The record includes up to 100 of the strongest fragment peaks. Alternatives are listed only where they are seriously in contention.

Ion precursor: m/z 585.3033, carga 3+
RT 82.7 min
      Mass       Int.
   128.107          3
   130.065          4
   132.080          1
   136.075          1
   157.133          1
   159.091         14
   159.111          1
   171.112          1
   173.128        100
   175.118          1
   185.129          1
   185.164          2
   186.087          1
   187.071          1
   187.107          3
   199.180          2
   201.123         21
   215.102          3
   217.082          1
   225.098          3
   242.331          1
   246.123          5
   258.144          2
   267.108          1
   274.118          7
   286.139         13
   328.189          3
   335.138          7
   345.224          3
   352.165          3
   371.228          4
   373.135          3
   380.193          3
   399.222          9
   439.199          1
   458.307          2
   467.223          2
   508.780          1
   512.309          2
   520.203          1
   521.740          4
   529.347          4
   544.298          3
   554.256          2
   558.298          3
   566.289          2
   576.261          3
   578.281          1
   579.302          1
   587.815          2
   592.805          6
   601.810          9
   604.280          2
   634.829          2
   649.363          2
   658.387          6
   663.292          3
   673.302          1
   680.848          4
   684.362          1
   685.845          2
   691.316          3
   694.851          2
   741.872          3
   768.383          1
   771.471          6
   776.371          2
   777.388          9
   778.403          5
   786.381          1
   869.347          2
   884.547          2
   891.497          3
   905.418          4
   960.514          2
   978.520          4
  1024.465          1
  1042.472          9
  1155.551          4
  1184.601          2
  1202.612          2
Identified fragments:
  352.165 y2
  439.199 y3
  576.261 y4
  663.292 y5
  776.371 y6
  905.418 y7
  1042.472 y8
  521.740 y8^2+
  1155.551 y9
  578.281 y9^2+
  634.829 y10^2+
  684.362 y11^2+
  741.872 y12^2+
  777.388 y13^2+
  201.123 b2
  978.520 b9
  1024.465 y8-H2O
  768.383 y13-H2O^2+
  960.514 b9-H2O
  173.128 a2
  579.302 parent-H2O^3+
  157.133 internal LA-CO
  185.129 internal LA
  187.071 internal AD
  187.107 internal DV-CO
  215.102 internal DV
  225.098 internal SH
  246.123 internal SW-CO
  267.108 internal HE
  274.118 internal SW
  286.139 internal ADV
  328.189 internal DVI
  380.193 internal IHE
  399.222 internal LADV
  467.223 internal HEIS
  159.091 imm. W
Assignment: SLADVIIHEISHSWF
Probability: 99%
Modifications: none; Elemental formula: C82H120N20O23; Error: +2.6 ppm; Cleavages seen: 12 of 14

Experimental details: Species of origin: Homo sapiens. Experimental condition: strain: HCA2-hTert; material: primary fibroblasts; genotype: ATG7 knockout; treatment: heavy SILAC labeling (13C6 Arg, 13C6 Lys); time: 2 days of labeling; medium: SILAC MEM with 15% dialyzed FBS; setting: confluent quiescent culture. MS2 fragmentation method: HCD.